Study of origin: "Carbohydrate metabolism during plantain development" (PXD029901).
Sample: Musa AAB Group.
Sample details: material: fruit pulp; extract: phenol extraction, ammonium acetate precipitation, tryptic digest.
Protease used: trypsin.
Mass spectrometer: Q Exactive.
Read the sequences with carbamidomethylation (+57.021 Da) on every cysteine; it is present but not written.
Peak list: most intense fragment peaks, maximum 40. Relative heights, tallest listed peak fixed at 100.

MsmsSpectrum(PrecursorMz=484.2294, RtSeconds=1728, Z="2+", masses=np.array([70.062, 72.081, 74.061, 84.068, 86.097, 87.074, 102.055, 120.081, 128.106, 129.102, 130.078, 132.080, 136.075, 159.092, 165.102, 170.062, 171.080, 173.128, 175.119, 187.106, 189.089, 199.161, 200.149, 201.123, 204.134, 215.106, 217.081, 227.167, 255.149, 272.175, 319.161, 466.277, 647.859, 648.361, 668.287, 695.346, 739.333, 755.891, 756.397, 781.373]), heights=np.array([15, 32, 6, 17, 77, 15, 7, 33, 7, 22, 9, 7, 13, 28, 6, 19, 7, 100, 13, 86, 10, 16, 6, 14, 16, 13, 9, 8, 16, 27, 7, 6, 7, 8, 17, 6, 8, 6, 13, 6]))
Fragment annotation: 187.106 y2-NH3; 86.097 imm. L/I; 159.092 imm. W; 272.175 a2; 129.102 y1-H2O; 668.287 y6; 204.134 y2; 136.075 imm. Y; 319.161 y3; 781.373 y7
Candidate sequences: {"WIDAYDGK": 0.98}
PTMs: none; Monoisotopic mass: 966.4447 Da; Explained intensity: 40%; Cleavages seen: 4 of 7; Residues whose order the peaks leave open: D3-Y5, G7-K8